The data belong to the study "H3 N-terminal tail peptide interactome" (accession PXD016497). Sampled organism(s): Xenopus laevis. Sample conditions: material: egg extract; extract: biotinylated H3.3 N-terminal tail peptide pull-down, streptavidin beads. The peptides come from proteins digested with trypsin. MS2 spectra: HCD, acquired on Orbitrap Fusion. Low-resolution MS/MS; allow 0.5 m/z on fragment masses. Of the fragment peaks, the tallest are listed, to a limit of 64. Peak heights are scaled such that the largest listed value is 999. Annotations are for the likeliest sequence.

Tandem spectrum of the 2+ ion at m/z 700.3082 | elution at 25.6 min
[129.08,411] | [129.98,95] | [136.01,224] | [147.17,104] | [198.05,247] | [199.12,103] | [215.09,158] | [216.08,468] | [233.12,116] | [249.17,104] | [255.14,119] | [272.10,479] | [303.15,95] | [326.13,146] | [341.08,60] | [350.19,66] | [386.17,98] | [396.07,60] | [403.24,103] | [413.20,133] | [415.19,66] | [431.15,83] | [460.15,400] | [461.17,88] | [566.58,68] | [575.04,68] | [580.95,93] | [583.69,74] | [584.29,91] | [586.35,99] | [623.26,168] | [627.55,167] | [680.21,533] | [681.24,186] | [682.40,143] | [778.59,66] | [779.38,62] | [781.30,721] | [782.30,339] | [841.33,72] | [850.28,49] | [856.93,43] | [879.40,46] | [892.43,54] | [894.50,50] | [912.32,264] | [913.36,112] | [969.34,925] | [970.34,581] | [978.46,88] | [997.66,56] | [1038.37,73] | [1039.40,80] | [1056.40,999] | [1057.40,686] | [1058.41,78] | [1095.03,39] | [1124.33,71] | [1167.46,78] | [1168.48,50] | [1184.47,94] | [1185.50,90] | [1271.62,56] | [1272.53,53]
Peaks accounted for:
ion	m/z
y2 +PR	272.10
y3 +M	403.24
y4 +G	460.15
y5 +Y	623.26
y6 +G	680.21
y7 +T	781.30
y8 +M	912.32
y9 +G	969.34
y10 +S	1056.40
y11 +Q	1184.47
y12 +S	1271.62
b2 +GA	129.08
b3 +S	216.08
b5 +QS	431.15
y2-NH3	255.14
y3-NH3	386.17
y10-H2O	1038.37
y10-NH3	1039.40
y11-NH3	1167.46
y11-H2O 2+	583.69
b3-H2O	198.05
b4-H2O	326.13
b5-H2O	413.20
Imm-Y	136.01
y4 13C	461.17
y6 13C	681.24
y7 13C	782.30
y8 13C	913.36
y9 13C	970.34
y10 13C	1057.40
y11-NH3 13C	1168.48
y12 13C	1272.53
Plausible peptides:
1) GASQSGMTGYGMPR - 0.99
PTMs: none; Chemical formula: C56H90N18O20S2; Calculated mass: 1398.6020 Da; Error: -0.1 ppm; Matched intensity: 78%; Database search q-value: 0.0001; Measured neutral mass: 1398.602 Da; Stretches of unproven order: G1-A2, P13-R14